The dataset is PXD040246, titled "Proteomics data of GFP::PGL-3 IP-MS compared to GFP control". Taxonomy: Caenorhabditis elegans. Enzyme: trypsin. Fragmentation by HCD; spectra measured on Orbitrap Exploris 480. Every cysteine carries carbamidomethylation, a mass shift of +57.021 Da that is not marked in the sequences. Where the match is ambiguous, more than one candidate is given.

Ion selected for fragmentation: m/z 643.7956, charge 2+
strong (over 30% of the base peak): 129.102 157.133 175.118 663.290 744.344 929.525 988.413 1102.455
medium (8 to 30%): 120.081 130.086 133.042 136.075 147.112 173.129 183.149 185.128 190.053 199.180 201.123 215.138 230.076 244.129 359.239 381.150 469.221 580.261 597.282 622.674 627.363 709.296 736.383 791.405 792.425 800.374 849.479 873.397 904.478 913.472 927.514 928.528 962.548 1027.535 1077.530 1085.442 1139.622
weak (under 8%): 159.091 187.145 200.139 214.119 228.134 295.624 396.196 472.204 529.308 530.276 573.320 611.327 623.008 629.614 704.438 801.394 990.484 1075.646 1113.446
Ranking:
1. ALNDEFQMYR [0.99]
Molecular formula: C56H83N15O18S; Calculated monoisotopic mass: 1285.5761 Da; Error: +0.4 ppm; Explained intensity: 38%; Bond coverage: 7 of 9; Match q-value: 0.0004; Protein: Cell division cycle 5-like protein (cdc-5l, G5EFC4); Location: 630-639; Protein's organism: Caenorhabditis elegans; Precursor neutral mass: 1285.577 Da; Stretches of unproven order: A1-L2, M8-Y9
Ions assigned: F immonium at 120.081, Y immonium at 136.075, a2 at 157.133, y1 at 175.118, b2 at 185.128, y3 at 469.221, LNDE internal at 472.204, y4 at 597.282, y5 at 744.344, y6 at 873.397, y7 at 988.413, y8-17 at 1085.442, y8 at 1102.455